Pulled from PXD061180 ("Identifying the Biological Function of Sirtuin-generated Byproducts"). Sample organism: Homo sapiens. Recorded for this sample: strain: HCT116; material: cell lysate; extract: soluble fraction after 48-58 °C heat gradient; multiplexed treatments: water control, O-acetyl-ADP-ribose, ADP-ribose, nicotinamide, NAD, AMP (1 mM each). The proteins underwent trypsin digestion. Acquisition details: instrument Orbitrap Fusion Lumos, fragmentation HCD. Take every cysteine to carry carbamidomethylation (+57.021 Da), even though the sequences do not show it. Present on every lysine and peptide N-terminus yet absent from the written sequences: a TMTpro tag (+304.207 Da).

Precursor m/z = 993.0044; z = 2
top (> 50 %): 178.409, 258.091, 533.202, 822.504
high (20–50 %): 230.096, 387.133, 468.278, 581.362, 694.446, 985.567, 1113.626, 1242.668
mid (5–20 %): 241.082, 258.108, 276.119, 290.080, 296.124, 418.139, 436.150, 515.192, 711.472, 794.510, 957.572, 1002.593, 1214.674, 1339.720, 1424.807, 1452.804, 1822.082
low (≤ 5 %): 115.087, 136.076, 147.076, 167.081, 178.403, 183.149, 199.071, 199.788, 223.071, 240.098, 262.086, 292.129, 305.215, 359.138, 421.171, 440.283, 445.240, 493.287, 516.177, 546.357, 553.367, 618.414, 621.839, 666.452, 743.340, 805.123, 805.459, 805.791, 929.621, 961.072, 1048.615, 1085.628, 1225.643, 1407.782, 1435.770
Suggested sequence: YLLQYQEPIPCEQ (confidence 99%)
Modifications: only the fixed ones
Chemical formula: C84[13C]7H138N18[15N]2O27S
Calculated monoisotopic mass: 1983.9937 Da
Precursor error: +0.3 ppm
Bonds covered: 12 of 12
Source protein: Proteasome subunit alpha type-4 (PSMA4, P25789)
Position in protein: 97-109
Protein's organism: Homo sapiens
Measured neutral mass: 1983.994 Da
Termini: one end was not made by the enzyme
Residues whose order the peaks leave open: none
Marked peaks:
136.076	imm(Y)
147.076	y1
230.096	int PC-CO
258.091	int PC
258.108	y2-H2O
262.086	int CE-CO
276.119	y2
290.080	int CE
292.129	int QY
305.215	intact tag
387.133	int PCE
418.139	y3-H2O
421.171	int YQE
436.150	y3
440.283	a1
468.278	b1
515.192	y4-H2O
516.177	y4-NH3
533.202	y4
553.367	a2
581.362	b2
666.452	a3
694.446	b3
743.340	y6
794.510	a4
822.504	b4
957.572	a5
985.567	b5
1085.628	a6
1113.626	b6
1214.674	a7
1225.643	b7-NH3
1242.668	b7
1339.720	b8
1424.807	a9
1435.770	b9-NH3
1452.804	b9